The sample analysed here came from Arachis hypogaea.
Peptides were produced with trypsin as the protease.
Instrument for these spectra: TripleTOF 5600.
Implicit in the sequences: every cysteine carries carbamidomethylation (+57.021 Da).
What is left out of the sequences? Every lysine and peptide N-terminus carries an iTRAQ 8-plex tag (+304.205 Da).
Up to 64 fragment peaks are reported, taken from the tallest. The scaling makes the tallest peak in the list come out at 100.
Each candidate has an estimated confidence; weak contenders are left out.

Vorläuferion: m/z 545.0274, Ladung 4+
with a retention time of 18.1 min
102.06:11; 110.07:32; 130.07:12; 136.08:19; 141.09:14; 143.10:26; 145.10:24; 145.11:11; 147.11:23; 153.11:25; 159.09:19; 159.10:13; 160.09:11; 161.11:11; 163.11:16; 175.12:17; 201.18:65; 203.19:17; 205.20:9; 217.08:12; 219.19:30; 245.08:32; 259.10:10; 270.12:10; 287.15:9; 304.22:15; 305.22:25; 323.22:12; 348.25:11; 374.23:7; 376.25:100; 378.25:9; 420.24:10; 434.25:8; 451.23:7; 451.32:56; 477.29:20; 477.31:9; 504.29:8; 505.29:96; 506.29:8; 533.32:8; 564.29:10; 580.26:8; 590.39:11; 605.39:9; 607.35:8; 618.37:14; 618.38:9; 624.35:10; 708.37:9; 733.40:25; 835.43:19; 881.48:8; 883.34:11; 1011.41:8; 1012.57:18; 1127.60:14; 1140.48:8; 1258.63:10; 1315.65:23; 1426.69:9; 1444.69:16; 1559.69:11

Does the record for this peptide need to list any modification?
Negative.

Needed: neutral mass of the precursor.
Result 2176.080 Da; calc: (m/z − 1.00728) × 4.

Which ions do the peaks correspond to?
451.32 -> y1; 1012.57 -> y5; 1127.60 -> y6; 564.29 -> y6^2; 1258.63 -> y7; 1315.65 -> y8; 1444.69 -> y9; 1559.69 -> y10; 376.25 -> b1; 505.29 -> b2; 618.37 -> b3; 733.40 -> b4; 1426.69 -> y9-H2O; 348.25 -> a1; 477.29 -> a2; 590.39 -> a3

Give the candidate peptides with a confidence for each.
AELDEGMDEEFRK (firm, 99%)